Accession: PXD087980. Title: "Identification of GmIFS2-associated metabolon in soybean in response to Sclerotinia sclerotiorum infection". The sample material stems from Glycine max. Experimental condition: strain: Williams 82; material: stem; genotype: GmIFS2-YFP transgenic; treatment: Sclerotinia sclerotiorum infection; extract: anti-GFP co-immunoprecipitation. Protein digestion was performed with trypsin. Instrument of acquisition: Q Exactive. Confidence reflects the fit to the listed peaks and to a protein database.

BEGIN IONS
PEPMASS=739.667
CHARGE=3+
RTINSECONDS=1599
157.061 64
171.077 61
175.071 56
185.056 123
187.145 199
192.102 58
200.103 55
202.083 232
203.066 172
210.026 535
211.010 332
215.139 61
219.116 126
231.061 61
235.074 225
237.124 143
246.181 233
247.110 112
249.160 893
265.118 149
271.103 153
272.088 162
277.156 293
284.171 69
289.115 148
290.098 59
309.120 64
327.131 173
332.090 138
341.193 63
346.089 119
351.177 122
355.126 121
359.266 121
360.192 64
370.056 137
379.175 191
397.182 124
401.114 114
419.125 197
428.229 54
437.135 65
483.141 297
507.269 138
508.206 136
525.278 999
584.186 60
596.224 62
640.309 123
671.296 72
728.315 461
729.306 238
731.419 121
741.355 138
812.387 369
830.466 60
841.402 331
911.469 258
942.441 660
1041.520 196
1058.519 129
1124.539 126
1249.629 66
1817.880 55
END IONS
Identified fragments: {"y2 +HK": 284.17, "y3 +G": 341.19, "y4 +S": 428.23, "y5 +P": 525.28, "y6 +D": 640.31, "y7 +T": 741.36, "y8 +A": 812.39, "y9 +V": 911.47, "y10 +F": 1058.52, "b2 +YI": 277.16, "y5-H2O": 507.27, "y10-NH3": 1041.52, "a2": 249.16, "int. DDD": 346.09, "int. PSGH": 379.18}
Candidate peptides: {"YIYTIDDDC(cam)FVATDPSGHK": "99%"}
Modifications: carbamidomethylation on C9
Molecular formula: C98H141N23O34S
Theoretical neutral mass: 2215.9732 Da
Backbone bonds with an ion: 10 of 18
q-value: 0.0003
Order not shown by the fragments: Y1-I2, Y3-C9, H18-K19